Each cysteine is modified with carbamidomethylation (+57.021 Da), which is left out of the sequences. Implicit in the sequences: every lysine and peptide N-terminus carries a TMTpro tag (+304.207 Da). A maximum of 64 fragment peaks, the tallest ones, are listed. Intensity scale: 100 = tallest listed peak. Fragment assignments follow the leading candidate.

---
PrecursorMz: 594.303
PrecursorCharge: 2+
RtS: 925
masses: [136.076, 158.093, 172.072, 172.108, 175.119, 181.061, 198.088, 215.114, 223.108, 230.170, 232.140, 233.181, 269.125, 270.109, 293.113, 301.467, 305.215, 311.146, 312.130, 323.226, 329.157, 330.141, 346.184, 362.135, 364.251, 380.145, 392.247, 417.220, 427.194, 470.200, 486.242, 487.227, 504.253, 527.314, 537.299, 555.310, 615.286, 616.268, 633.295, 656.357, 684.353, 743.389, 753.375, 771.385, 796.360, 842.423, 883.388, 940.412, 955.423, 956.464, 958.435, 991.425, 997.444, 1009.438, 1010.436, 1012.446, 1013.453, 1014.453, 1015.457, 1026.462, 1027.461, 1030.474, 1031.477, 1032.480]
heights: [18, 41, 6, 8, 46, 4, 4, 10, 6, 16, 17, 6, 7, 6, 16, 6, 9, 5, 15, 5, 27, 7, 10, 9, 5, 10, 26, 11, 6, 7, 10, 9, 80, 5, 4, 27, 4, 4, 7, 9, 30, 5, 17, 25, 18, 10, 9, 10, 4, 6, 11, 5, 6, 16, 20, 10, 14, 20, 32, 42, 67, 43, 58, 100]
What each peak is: 136.076 = Y immonium, 158.093 = y1-NH3+, 172.072 = internal NG, 175.119 = y1+, 215.114 = y2-NH3+, 232.140 = y2+, 293.113 = internal YE, 305.215 = whole tag, 329.157 = y3-NH3+, 330.141 = internal SANG, 346.184 = y3+, 362.135 = internal YES-H2O, 364.251 = a1+, 380.145 = internal YES, 392.247 = b1+, 417.220 = y4+, 486.242 = y5-H2O+, 487.227 = y5-NH3+, 504.253 = y5+, 527.314 = a2+, 537.299 = b2-H2O+, 555.310 = b2+, 615.286 = y6-H2O+, 616.268 = y6-NH3+, 633.295 = y6+, 656.357 = a3+, 684.353 = b3+, 743.389 = a4+, 753.375 = b4-H2O+, 771.385 = b4+, 796.360 = y7+, 842.423 = b5+, 956.464 = b6+
Best match: SYESANGR
Probability correct: 99%
Mods: only the fixed ones; Theoretical neutral mass: 1186.5903 Da; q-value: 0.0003; Measured neutral mass: 1186.591 Da

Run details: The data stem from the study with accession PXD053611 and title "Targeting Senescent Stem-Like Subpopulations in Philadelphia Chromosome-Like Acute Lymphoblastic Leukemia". Source organism: Mus musculus. Sample conditions: run type: fraction series; material: leukemia cells from xenograft; health: CRLF2-rearranged Ph-like B-cell acute lymphoblastic leukemia; treatment: ruxolitinib in vivo; extract: TiO2 phosphopeptide enrichment; mixed channels: ruxolitinib 0, 3, 7, 28, 56 days in two xenograft models; fraction: 20. Enzyme: trypsin. MS/MS on Q Exactive HF, fragmentation by HCD.